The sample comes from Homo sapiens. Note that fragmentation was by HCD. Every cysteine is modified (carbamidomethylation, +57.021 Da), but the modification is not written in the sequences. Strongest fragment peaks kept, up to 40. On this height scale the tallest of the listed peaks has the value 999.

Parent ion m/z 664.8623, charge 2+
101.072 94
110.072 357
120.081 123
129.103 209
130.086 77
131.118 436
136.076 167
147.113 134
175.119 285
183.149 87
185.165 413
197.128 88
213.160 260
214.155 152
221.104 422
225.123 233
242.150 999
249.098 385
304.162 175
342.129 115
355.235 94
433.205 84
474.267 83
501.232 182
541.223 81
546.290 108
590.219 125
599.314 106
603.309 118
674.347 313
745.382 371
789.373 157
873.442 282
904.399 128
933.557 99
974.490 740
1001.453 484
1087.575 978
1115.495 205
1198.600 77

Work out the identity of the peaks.
101.072 = imm. Q, 175.119 = y(1), 214.155 = a(2), 225.123 = b(2)-NH3, 242.150 = b(2), 304.162 = y(2), 355.235 = b(3), 433.205 = y(3), 546.290 = y(4), 599.314 = y(10)-H2O(2+), 674.347 = y(5), 745.382 = y(6), 873.442 = y(7), 974.490 = y(8), 1087.575 = y(9), 1198.600 = y(10)-NH3

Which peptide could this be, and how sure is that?
IQLTQAQLEER
Match confidence: 99%

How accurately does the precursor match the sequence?
Referenced to the computed m/z of 664.8621, the error is +0.4 ppm.

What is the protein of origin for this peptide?
Caveolae-associated protein 1 (CAVIN1, Q6NZI2), residues 68 to 78.